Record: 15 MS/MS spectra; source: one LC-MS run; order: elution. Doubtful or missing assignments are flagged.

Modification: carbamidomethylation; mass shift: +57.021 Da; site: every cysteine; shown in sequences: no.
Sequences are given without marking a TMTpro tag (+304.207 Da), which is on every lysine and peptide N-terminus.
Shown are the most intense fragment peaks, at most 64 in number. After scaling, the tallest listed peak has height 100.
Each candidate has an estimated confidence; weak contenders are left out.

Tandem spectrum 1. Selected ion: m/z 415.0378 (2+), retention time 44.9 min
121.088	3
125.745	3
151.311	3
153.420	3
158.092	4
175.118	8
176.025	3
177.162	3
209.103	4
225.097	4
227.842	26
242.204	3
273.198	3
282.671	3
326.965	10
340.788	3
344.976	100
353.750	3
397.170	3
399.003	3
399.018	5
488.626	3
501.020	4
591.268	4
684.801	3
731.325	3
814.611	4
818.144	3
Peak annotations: none made
Peptide call: no peptide assigned

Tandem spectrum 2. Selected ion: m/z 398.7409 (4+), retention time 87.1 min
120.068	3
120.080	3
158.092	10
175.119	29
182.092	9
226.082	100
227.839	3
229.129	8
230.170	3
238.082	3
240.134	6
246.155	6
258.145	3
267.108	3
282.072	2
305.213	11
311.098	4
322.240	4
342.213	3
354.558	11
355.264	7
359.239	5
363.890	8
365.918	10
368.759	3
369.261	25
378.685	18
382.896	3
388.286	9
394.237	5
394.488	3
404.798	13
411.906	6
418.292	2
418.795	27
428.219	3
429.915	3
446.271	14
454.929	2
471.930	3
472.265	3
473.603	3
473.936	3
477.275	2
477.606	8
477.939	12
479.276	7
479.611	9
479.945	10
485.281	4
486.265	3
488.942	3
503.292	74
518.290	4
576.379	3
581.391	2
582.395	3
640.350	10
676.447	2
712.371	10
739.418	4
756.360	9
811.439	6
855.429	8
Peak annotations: 175.119 is y1+; 418.795 is b2++; 369.261 is b1++; 378.685 is y6++; 305.213 is whole tag; 158.092 is y1-NH3+; 229.129 is y2-NH3+; 855.429 is y7+; 246.155 is y2+; 394.237 is precursor-H2O++++; 359.239 is y3+; 394.488 is precursor-NH3++++; 428.219 is y7++; 342.213 is y3-NH3+
Peptide call: KVSYM[+15.9949]LAR, 40%

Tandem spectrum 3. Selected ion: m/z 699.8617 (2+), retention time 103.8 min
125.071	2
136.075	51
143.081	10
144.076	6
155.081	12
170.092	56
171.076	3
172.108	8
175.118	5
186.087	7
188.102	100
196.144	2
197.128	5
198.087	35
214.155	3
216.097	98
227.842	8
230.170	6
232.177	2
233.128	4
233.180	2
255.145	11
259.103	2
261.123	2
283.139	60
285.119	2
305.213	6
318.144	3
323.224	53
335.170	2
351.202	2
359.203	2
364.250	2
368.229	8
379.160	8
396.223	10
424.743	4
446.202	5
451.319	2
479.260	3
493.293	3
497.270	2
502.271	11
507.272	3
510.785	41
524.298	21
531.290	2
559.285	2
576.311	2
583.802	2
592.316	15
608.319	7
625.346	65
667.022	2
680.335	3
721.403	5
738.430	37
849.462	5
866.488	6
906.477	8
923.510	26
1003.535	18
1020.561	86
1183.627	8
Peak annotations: none made
Peptide call: unidentified

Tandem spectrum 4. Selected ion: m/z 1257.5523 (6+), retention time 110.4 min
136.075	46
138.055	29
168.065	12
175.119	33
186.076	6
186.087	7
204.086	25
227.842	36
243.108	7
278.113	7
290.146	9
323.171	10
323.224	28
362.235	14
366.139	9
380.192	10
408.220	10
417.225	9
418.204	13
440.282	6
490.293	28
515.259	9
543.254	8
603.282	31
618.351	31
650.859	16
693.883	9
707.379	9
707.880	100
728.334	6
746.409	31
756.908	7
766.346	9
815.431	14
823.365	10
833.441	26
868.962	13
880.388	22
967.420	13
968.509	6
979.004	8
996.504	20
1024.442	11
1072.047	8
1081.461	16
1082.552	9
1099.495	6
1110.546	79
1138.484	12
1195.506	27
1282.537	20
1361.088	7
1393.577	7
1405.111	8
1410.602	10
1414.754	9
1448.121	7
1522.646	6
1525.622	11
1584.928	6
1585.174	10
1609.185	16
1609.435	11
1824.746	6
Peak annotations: none made
Peptide call: unidentified

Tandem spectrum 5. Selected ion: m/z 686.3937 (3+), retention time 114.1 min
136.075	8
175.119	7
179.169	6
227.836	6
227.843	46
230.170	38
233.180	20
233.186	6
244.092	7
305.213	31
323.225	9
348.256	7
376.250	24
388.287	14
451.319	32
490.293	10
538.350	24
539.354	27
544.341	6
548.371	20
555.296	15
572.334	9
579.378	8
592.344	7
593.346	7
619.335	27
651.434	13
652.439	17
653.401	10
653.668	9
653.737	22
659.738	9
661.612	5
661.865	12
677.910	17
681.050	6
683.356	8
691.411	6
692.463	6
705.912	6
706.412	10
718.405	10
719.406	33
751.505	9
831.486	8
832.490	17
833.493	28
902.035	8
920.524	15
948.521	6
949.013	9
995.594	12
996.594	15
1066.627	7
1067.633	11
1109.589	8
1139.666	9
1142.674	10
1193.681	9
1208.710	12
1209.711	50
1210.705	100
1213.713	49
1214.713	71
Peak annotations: 451.319 is y1+; 305.213 is whole tag; 619.335 is b7++; 555.296 is b6++; 661.865 is y8-NH3++; 579.378 is y2+; 1109.589 is b6+; 136.075 is Imm-Y; 683.356 is b8++; 692.463 is y3+
Peptide call: RQEYLDQQLQK, 70%

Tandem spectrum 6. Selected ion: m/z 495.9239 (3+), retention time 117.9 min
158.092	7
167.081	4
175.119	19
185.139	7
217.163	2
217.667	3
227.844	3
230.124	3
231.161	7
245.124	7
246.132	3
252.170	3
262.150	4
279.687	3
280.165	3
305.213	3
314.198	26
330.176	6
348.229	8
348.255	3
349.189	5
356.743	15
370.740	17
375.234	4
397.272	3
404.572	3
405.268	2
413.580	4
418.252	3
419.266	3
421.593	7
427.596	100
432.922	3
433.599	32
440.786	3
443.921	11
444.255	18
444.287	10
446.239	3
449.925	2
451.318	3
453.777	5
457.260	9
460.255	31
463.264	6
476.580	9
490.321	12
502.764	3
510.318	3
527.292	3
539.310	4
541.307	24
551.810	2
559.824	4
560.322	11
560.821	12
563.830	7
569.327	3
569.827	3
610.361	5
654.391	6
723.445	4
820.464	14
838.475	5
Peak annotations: 175.119 is y1+; 158.092 is y1-NH3+; 231.161 is b1++; 245.124 is y2-NH3+; 463.264 is precursor-H3PO4+++; 262.150 is y2+; 305.213 is whole tag; 279.687 is b2++
Peptide call: RPAPS[+79.9663]PFSSR, 30%

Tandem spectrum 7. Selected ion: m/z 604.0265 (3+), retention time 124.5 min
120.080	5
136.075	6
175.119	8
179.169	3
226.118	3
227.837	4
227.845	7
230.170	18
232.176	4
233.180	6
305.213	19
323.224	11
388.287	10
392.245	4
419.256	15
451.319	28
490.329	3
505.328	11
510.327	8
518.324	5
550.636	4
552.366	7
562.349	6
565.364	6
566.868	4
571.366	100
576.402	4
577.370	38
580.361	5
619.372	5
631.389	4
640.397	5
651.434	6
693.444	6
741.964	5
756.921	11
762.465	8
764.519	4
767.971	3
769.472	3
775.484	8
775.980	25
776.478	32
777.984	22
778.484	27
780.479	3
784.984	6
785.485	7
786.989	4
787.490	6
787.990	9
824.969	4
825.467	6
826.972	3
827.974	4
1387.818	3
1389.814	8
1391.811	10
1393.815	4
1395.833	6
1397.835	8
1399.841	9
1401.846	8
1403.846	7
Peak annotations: 571.366 is precursor-H3PO4+++; 451.319 is y1+; 305.213 is whole tag; 419.256 is b1+; 1391.811 is y6+; 762.465 is y4-H3PO4+; 510.327 is b4-H3PO4++; 693.444 is y3+; 562.349 is y2-H2O+; 518.324 is b2+; 580.361 is y2+; 631.389 is b6-H3PO4++; 566.868 is b5-H3PO4++; 490.329 is a2+
Peptide call: NVKS[+79.9663]LEK, 95%
Molecular formula: C59[13C]21H140N13[15N]6O24P
Calculated monoisotopic mass: 1809.0583 Da
Explained intensity: 34%
Bond coverage: 5 of 6

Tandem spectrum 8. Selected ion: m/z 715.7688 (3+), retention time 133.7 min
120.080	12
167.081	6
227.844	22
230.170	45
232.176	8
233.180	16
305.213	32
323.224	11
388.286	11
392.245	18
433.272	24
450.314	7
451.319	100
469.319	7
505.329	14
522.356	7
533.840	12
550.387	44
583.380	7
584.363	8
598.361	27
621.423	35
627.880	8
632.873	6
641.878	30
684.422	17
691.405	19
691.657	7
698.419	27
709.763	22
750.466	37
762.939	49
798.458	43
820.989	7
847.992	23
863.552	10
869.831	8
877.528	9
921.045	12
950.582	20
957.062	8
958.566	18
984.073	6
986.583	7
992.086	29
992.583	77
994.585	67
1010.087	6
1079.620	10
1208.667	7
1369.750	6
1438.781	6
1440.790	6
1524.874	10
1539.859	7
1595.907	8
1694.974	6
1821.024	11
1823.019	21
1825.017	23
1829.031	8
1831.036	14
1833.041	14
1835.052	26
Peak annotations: 451.319 is y1+; 992.583 is y6+; 305.213 is whole tag; 641.878 is b6++; 847.992 is b10++; 709.763 is precursor-H2O+++; 505.329 is b2+; 533.840 is b4++; 863.552 is y5+; 1079.620 is y7+; 1208.667 is y8+; 469.319 is b3++; 820.989 is y9++; 1694.974 is b10+; 632.873 is b6-H2O++
Peptide call: TVKESEAQRGK, 40%

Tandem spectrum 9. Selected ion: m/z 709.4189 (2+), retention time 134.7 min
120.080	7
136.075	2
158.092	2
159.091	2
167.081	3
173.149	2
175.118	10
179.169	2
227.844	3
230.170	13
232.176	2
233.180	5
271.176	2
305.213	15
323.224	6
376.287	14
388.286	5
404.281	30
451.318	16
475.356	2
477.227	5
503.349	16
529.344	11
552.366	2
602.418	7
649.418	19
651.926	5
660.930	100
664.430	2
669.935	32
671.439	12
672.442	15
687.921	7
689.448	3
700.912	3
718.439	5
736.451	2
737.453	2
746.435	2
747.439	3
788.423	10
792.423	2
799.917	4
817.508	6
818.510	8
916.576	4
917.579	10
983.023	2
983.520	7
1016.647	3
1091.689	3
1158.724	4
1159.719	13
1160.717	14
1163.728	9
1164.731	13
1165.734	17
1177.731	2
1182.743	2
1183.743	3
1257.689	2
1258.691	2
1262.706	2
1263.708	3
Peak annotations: 404.281 is b1+; 649.418 is y3+; 451.318 is y1+; 503.349 is b2+; 305.213 is whole tag; 376.287 is a1+; 671.439 is b4-H3PO4+; 602.418 is b3+; 817.508 is y5-H3PO4+; 718.439 is y4-H3PO4+; 916.576 is y6-H3PO4+; 552.366 is y2+; 475.356 is a2+
Peptide call: VVVS[+79.9663]PTK, 85%
Molecular formula: C49[13C]14H111N10[15N]4O19P
Calculated monoisotopic mass: 1416.8239 Da
Explained intensity: 27%
Bond coverage: 6 of 6

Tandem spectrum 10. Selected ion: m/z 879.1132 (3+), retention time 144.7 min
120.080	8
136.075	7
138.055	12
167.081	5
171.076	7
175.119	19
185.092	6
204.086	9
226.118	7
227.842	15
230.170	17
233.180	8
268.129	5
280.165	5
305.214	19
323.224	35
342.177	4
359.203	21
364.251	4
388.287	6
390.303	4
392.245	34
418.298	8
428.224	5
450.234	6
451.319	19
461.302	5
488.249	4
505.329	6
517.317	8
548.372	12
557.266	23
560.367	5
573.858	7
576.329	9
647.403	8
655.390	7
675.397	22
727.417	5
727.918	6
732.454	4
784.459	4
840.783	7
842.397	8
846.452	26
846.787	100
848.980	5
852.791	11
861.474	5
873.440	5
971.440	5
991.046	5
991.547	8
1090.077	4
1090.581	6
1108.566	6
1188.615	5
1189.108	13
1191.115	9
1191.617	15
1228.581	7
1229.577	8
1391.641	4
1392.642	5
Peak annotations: none made
Peptide call: no reliable match

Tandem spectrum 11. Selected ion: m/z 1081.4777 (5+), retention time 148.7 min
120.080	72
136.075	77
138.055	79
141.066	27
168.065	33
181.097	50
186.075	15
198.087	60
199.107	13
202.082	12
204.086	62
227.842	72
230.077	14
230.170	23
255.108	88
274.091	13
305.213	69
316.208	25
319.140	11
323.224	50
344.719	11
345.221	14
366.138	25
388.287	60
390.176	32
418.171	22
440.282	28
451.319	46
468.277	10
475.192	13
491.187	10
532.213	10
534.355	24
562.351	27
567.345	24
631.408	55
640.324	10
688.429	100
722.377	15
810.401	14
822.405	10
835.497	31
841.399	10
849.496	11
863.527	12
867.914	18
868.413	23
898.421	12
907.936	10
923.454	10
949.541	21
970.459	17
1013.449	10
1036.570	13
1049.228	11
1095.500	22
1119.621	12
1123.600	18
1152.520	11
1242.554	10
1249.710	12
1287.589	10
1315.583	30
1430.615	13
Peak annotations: none made
Peptide call: no confident match

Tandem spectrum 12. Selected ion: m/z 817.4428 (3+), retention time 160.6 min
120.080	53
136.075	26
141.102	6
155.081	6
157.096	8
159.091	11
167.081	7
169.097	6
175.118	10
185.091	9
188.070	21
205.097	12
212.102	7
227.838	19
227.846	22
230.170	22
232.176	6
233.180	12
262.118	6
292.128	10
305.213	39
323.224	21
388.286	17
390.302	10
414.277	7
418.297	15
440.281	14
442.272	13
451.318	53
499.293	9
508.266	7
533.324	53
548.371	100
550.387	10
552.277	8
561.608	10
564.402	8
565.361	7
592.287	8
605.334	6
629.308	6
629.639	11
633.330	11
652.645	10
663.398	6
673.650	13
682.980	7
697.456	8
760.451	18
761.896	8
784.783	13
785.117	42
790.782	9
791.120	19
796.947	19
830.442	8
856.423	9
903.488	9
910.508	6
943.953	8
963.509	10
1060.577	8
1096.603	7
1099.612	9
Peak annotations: 548.371 is y2+; 533.324 is b2+; 451.318 is y1+; 120.080 is Imm-F; 305.213 is whole tag; 796.947 is b10-H3PO4++; 760.451 is y4+; 418.297 is b1+; 784.783 is precursor-H3PO4+++; 963.509 is b6+; 390.302 is a1+; 910.508 is y12-H3PO4++; 663.398 is y3+
Peptide call: LDPFADGGKT[+79.9663]PDPK, 90%
Molecular formula: C89[13C]21H176N19[15N]6O34P
Calculated monoisotopic mass: 2449.3076 Da
Explained intensity: 41%
Bond coverage: 7 of 13

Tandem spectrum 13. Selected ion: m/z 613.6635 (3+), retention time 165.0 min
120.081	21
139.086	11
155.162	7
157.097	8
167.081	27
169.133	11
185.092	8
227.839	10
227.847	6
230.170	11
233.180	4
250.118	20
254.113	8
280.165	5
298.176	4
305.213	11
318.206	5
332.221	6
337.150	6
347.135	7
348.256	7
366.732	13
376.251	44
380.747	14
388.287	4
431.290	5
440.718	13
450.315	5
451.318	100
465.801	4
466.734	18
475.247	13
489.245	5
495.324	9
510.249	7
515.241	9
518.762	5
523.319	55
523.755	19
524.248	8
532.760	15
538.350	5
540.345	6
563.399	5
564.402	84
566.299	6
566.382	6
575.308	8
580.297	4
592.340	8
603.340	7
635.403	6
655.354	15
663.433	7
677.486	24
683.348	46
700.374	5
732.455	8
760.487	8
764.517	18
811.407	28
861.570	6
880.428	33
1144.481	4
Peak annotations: 451.318 is y1+; 564.402 is y2+; 523.319 is b2+; 683.348 is b3+; 376.251 is b1+; 880.428 is b5-H3PO4+; 811.407 is b4+; 167.081 is internal PS-H2O; 677.486 is y3+; 120.081 is Imm-F; 764.517 is y4+; 655.354 is a3+; 305.213 is whole tag; 495.324 is a2+; 157.097 is internal PS-CO; 185.092 is internal PS; 348.256 is a1+; 861.570 is y5+; 431.290 is y5++; 280.165 is internal PSL-H2O; 298.176 is internal PSL; 465.801 is y6-H3PO4++; 1144.481 is b7-H2O+
Peptide call: AFCQS[+79.9663]PSLIK, 99%
Molecular formula: C67[13C]14H134N15[15N]4O24PS
Calculated monoisotopic mass: 1837.9659 Da
Explained intensity: 62%
Bond coverage: 9 of 9

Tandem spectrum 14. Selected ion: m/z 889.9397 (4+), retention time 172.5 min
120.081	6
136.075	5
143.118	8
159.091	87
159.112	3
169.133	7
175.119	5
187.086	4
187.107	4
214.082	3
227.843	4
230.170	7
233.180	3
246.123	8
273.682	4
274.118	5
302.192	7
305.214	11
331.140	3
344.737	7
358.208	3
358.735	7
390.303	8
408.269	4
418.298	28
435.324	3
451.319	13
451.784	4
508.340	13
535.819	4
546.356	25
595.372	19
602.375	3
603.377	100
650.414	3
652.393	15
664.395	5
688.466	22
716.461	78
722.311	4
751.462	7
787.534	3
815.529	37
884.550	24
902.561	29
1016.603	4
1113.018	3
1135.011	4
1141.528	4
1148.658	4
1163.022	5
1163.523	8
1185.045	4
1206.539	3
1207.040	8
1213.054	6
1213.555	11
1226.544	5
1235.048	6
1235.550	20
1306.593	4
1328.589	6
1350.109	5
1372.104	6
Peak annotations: none made
Peptide call: no confident match

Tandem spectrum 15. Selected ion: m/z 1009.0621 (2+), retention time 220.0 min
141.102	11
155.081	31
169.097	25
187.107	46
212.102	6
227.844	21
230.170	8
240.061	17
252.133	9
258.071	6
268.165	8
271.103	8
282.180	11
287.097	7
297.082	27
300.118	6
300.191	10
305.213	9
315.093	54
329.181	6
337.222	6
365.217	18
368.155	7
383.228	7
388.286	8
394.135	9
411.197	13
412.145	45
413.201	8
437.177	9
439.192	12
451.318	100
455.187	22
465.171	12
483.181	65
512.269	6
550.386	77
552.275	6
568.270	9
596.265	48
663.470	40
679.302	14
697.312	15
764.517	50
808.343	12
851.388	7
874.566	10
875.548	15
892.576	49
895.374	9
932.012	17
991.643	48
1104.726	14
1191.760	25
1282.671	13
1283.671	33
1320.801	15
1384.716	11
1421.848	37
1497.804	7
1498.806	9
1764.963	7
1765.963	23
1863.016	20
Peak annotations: none made
Peptide call: none found

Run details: The specimen is from Homo sapiens. The sample: method: TMTpro 18-plex, Orbitrap HCD MS2. Protease used: trypsin. Ions fragmented via HCD.